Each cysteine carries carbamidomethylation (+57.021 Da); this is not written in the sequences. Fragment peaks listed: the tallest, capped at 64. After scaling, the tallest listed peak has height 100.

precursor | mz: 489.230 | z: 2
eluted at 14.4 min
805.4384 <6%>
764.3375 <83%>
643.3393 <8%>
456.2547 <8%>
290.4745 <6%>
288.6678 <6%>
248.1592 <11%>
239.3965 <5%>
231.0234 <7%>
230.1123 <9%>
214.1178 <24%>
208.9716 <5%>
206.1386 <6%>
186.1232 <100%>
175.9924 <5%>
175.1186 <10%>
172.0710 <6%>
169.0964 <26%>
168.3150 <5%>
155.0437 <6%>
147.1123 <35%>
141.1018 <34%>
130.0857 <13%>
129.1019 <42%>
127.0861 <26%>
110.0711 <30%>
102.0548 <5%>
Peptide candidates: {"NVGNEESTK": 0.90}
Calculated monoisotopic mass: 976.4462 Da
Explained intensity: 61%
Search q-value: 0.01
Organism: Brugia malayi
Residues whose order the peaks leave open: N1-V2, G3-S7
Annotated peaks:
805.4384 <6%> "unassigned"
764.3375 <83%> "y7"
643.3393 <8%> "unassigned"
456.2547 <8%> "unassigned"
290.4745 <6%> "unassigned"
288.6678 <6%> "unassigned"
248.1592 <11%> "y2"
239.3965 <5%> "unassigned"
231.0234 <7%> "unassigned"
230.1123 <9%> "unassigned"
214.1178 <24%> "b2"
208.9716 <5%> "unassigned"
206.1386 <6%> "unassigned"
186.1232 <100%> "a2"
175.9924 <5%> "unassigned"
175.1186 <10%> "unassigned"
172.0710 <6%> "GN internal"
169.0964 <26%> "unassigned"
168.3150 <5%> "unassigned"
155.0437 <6%> "unassigned"
147.1123 <35%> "y1"
141.1018 <34%> "unassigned"
130.0857 <13%> "y1-17"
129.1019 <42%> "y1-18"
127.0861 <26%> "unassigned"
110.0711 <30%> "unassigned"
102.0548 <5%> "imm E"

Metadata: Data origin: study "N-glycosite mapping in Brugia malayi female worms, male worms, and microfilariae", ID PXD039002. Source species: Brugia malayi. Sample conditions: material: whole worms; time: adult female; treatment: PNGase F deglycosylation in 18O water; extract: total tryptic peptides (no enrichment). The digestion used trypsin. Run on Q Exactive, fragmented with HCD.